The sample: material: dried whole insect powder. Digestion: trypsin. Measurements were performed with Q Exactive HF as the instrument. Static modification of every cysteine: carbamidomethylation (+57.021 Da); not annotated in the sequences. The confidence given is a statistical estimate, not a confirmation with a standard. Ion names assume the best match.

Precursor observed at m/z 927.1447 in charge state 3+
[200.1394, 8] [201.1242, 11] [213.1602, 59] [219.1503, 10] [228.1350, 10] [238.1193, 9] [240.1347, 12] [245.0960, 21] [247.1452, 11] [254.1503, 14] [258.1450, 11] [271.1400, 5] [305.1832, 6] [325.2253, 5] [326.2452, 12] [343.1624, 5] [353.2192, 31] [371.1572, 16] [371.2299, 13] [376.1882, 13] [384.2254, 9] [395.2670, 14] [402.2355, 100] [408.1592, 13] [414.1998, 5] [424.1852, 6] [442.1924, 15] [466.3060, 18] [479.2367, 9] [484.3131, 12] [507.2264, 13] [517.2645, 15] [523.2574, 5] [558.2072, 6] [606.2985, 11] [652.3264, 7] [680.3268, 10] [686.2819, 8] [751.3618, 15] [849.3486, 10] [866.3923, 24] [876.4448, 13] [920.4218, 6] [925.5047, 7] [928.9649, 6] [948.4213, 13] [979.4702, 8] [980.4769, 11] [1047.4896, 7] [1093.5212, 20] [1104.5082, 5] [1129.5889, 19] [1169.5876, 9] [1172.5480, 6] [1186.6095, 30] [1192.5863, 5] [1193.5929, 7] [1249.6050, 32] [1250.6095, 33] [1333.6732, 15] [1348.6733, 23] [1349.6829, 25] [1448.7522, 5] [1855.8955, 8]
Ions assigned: {"200.1394": "y2-H2O", "201.1242": "y2-NH3", "213.1602": "b2", "228.1350": "int(NL)", "245.0960": "int(PM(ox))", "271.1400": "int(GVN)", "305.1832": "y3", "326.2452": "b3", "343.1624": "int(NLD)", "371.1572": "int(PSAD)", "376.1882": "y7²⁺", "384.2254": "y4-H2O", "395.2670": "b4-H2O", "402.2355": "y4", "408.1592": "int(PM(ox)Y)", "414.1998": "int(NLDA)", "442.1924": "int(PSADA)", "466.3060": "b5-H2O", "484.3131": "b5", "507.2264": "int(PM(ox)YV)", "517.2645": "y5", "606.2985": "int(PM(ox)YVV)", "680.3268": "y6", "751.3618": "y7", "866.3923": "y8", "925.5047": "b10", "979.4702": "y9", "1047.4896": "y20-H2O²⁺", "1093.5212": "y10", "1169.5876": "b12", "1192.5863": "y11", "1193.5929": "y11 M+1", "1249.6050": "y12", "1250.6095": "y12 M+1", "1348.6733": "y13", "1349.6829": "y13 M+1"}
Possible identities:
* VIISAPSADAPM(ox)YVVGVNLDAYDPSAK (confidence 0.99)
Theoretical neutral mass: 2778.3786 Da | Precursor error: +12.1 ppm | Explained intensity: 67% | Bond coverage: 16 of 26 | Observed mass: 2778.412 Da | Residues whose order the peaks leave open: V1-I2, S4-A5, P6-A10, P11-M12, Y13-V14, S25-K27